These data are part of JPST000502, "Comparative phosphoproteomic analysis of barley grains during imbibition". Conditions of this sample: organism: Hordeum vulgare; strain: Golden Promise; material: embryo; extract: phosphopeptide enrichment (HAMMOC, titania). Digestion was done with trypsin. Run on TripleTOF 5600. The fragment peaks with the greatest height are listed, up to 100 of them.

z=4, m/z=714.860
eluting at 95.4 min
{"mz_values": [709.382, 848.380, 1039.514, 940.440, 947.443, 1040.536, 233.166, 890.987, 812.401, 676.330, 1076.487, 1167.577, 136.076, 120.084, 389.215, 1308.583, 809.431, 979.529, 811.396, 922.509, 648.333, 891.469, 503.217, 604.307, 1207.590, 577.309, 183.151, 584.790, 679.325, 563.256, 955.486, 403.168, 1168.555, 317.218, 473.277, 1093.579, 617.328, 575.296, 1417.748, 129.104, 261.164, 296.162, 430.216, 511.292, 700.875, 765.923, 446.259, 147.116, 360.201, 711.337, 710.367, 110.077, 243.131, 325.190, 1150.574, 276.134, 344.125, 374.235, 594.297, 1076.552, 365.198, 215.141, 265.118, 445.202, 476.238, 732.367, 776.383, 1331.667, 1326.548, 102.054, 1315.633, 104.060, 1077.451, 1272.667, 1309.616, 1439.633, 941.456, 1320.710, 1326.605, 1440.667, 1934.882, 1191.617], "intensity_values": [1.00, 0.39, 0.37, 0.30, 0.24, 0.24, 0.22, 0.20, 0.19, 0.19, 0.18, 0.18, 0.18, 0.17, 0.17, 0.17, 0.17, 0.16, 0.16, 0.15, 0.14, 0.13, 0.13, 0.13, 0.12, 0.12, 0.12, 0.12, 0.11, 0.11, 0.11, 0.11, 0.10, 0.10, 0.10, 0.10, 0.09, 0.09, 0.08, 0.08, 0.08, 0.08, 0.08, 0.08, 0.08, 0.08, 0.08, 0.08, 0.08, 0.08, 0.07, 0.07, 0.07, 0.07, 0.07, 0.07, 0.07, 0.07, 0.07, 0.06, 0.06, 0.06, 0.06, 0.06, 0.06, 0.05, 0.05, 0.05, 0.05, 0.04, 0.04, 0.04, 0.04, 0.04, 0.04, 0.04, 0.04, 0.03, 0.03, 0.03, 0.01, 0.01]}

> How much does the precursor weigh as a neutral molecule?
2855.411 Da, the result of (m/z minus 1.00728) times 4.

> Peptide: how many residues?
Residues: 27.

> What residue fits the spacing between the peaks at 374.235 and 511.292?
The gap amounts to 137.057; the matching residue is histidine (H) at residue mass 137.059.

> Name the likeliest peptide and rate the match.
DGKFDLN[Deamidated]GVEYSLPINNGPNSLHGGLK
Confidence in the match: highly likely, 95%
Lower-ranked matches: none found

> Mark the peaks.
y3 317.218, y4 374.235, y5 511.292, y9 922.509, y10 979.529, y11 1093.579, y11(3+) 365.198, y12(2+) 604.307, y13 1320.710, y14 1417.748, y14(2+) 709.382, y15(2+) 765.923, y16(2+) 809.431, y17(2+) 890.987, y18(2+) 955.486, b5 563.256, b6 676.330, b8 848.380, b9 947.443, b10 1076.487, b12 1326.605, b18 1934.882, y1-H2O 129.104, y11-NH3 1076.552, y14-NH3(2+) 700.875, b4-H2O 430.216, b12-H2O 1308.583, b13-H2O(2+) 711.337, a6 648.333, parent-H2O(4+) 710.367, imm E 102.054, imm F 120.084, imm Y 136.076

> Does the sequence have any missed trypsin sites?
1 in total, after K3.

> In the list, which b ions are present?
b5, b6, b8, b9, b10, b12 and b18.

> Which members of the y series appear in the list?
y3, y4, y5, y9, y10, y11, y12, y13, y14, y15, y16, y17 and y18.

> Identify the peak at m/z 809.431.
At m/z 809.431 the ion is y16(2+), which denotes the last 16 residues (SLPINNGPNSLHGGLK), charge 2+.